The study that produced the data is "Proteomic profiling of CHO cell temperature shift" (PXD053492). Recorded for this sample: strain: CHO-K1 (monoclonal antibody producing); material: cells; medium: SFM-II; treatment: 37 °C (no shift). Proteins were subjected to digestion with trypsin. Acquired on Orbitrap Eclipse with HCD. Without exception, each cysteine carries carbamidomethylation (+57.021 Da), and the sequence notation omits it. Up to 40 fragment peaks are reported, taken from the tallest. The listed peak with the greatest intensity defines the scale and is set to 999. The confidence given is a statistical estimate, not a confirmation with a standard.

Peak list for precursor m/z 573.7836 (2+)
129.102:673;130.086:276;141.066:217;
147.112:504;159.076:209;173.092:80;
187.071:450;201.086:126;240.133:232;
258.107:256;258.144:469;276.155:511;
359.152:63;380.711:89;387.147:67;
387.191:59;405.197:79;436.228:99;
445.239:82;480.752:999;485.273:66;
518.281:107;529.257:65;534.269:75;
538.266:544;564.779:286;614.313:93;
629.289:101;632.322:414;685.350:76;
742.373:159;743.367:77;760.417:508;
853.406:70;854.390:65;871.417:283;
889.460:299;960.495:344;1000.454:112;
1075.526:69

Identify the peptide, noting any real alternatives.
ADAEKNLEEK 99%

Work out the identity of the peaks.
129.102 y1-H2O+; 130.086 y1-NH3+; 147.112 y1+; 159.076 a2+; 173.092 int(AE-CO); 187.071 b2+; 201.086 int(AE); 258.107 b3+; 258.144 y2-H2O+; 276.155 y2+; 359.152 a4+; 380.711 y6++; 387.147 b4+; 387.191 y3-H2O+; 405.197 y3+; 436.228 y7-H2O++; 480.752 y8++; 485.273 int(EKNL); 518.281 y4+; 529.257 y9-H2O++; 538.266 y9++; 564.779 prec-H2O++; 614.313 y5-H2O+; 629.289 b6+; 632.322 y5+; 742.373 b7+; 760.417 y6+; 853.406 b8-H2O+; 854.390 b8-NH3+; 871.417 b8+; 889.460 y7+; 960.495 y8+; 1000.454 b9+; 1075.526 y9+

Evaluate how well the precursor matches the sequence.
By calculation the m/z is 573.7855, which means an error of -3.3 ppm.